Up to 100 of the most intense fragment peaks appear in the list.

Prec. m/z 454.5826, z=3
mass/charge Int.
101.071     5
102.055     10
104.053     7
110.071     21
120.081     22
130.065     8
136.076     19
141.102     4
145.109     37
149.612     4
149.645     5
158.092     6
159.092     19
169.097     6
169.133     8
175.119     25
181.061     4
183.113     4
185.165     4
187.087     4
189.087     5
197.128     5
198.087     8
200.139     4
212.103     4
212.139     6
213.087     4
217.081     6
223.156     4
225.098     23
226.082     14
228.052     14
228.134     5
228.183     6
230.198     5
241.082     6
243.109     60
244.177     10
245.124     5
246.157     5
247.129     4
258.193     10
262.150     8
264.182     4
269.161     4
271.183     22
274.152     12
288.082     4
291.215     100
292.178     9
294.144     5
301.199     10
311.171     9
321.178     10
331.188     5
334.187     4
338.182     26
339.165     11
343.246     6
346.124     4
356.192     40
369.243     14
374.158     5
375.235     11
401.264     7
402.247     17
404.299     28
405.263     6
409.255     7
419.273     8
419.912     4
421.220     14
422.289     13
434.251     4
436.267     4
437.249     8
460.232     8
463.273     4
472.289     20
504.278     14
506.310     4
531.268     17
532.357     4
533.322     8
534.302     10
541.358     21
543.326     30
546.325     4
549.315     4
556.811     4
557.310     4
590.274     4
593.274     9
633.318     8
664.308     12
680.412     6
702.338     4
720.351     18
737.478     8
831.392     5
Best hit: (itraq4)-VVEAVSEELSR (prob. 0.90)
Mods: an iTRAQ 4-plex tag on the N-terminus; Monoisotopic mass: 1360.7320 Da; Precursor mass error: -4.4 ppm; Intensity explained: 19%; From protein: Exocyst complex component 2 (Exoc2, Q9D4H1); Protein positions: 828-838; Protein's organism: Mus musculus; Precursor neutral mass: 1360.726 Da
Ion assignments:
175.119: y1+
262.150: y2+
375.235: y3+
504.278: y4+
633.318: y5+
720.351: y6+
244.177: b1+
343.246: b2+
472.289: b3+
543.326: b4+
158.092: y1-NH3+
245.124: y2-NH3+
702.338: y6-H2O+
102.055: imm(E)
145.109: tag ion

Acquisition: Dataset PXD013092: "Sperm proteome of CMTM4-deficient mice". organism=Mus musculus. Sample conditions: material: sperm; itraq mix: Cmtm4 knockout and wild type. Cleavage enzyme: trypsin. Recorded on Q Exactive.